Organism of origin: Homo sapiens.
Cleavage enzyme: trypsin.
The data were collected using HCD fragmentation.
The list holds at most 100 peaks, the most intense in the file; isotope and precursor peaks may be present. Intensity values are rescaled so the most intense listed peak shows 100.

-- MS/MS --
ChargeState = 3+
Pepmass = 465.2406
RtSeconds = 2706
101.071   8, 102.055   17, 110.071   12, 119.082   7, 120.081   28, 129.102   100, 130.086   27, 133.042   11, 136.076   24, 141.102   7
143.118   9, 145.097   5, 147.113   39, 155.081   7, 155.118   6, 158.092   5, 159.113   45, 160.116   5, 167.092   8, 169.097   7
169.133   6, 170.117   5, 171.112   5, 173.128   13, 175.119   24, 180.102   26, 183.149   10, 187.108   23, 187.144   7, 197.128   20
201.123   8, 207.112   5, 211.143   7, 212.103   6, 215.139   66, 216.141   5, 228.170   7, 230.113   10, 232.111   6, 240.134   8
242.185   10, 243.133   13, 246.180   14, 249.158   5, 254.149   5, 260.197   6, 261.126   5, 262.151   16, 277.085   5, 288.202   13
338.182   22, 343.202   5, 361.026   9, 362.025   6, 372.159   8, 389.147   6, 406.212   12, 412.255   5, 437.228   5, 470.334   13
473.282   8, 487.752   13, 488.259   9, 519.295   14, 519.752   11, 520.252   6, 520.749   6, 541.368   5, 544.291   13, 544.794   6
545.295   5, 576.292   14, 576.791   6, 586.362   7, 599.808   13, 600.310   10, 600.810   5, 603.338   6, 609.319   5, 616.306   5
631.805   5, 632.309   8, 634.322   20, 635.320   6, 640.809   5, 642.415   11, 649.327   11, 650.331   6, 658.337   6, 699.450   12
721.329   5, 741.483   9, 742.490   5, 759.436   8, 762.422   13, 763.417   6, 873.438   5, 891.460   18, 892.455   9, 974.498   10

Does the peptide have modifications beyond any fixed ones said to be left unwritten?
Reportable modification: yes; oxidation on M4 and carbamidomethylation on C9.

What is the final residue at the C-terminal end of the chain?
That is lysine (K).

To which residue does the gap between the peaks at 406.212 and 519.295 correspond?
The residue mass of leucine or isoleucine (L/I) is 113.084, which matches the gap of 113.083.

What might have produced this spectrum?
LELM(+15.99)EKDLC(+57.02)VK 99%

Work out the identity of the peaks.
y1-H2O (129.102), a2 (215.139), y1 (147.113), y1-NH3 (130.086), y5 (634.322), y7 (891.460), imm. E (102.055), y9++ (576.292), y4 (519.295), y2 (246.180), y8-CH4SO++ (487.752), y6 (762.422), y9-CH4SO++ (544.291), b2 (243.133), y3 (406.212), y8++ (519.752), imm. C(cam) (133.042), y8-CH4SO (974.498), y7 isotope (892.455), y8-CH4SO++ isotope (488.259), y2-H2O (228.170), int. DLC(+57.02) (389.147), y5 isotope (635.320), y8++ isotope (520.252), y9++ isotope (576.791), y9-CH4SO++ isotope (544.794), a2 isotope (216.141), y5-H2O (616.306), y9-CH4SO++ 2nd isotope (545.295), y10++ (640.809), y7-H2O++ (437.228), y10-H2O++ (631.805)

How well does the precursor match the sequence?
The calculated m/z is 465.2404, so the error is +0.5 ppm.